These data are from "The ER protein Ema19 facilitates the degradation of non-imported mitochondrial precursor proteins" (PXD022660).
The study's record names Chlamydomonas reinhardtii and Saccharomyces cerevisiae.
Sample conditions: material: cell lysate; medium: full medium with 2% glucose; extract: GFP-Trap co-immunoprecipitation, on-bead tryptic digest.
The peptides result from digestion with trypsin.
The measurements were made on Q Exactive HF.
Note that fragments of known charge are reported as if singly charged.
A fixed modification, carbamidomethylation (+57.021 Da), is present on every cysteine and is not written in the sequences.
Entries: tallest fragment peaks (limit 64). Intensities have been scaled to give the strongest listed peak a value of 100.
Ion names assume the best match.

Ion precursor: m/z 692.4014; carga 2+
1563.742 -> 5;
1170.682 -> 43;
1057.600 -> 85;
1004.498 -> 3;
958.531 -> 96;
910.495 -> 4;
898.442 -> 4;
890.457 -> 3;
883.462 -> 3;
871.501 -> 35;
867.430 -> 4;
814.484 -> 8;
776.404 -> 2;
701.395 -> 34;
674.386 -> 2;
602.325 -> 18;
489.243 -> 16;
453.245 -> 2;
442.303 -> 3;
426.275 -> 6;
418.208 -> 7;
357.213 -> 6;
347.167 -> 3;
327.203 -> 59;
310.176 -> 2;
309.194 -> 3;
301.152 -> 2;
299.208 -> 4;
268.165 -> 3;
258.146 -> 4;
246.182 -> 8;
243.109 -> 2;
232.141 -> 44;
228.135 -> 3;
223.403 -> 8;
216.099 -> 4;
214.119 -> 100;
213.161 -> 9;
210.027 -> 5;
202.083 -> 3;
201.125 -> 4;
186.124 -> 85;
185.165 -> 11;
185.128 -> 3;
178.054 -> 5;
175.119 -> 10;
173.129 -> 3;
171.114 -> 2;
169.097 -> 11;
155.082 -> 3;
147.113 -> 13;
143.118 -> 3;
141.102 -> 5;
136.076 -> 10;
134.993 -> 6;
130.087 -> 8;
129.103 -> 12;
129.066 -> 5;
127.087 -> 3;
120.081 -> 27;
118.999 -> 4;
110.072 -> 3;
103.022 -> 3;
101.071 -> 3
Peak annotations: 214.119 is b2; 958.531 is y10; 1057.600 is y11; 186.124 is a2; 327.203 is b3; 232.141 is y2; 1170.682 is y12; 871.501 is y9; 701.395 is y7; 602.325 is y6; 489.243 is y5; 185.165 is int(VI-CO); 175.119 is y1; 213.161 is int(VI); 814.484 is y8; 418.208 is y4; 357.213 is int(IVSG); 426.275 is b4; 299.208 is a3; 258.146 is int(SGI); 347.167 is y3; 143.118 is int(GI-CO); 309.194 is b3-H2O; 185.128 is int(LA); 310.176 is b3-NH3; 171.114 is int(GI)
Peptide call: NVIVSGIVLAADGR
Estimated confidence: high
PTMs: none | Elemental formula: C60H106N18O19 | Monoisotopic mass: 1382.7882 Da | Mass error: +0.1 ppm | Cleavages seen: 12 of 13 | Neutral mass: 1382.788 Da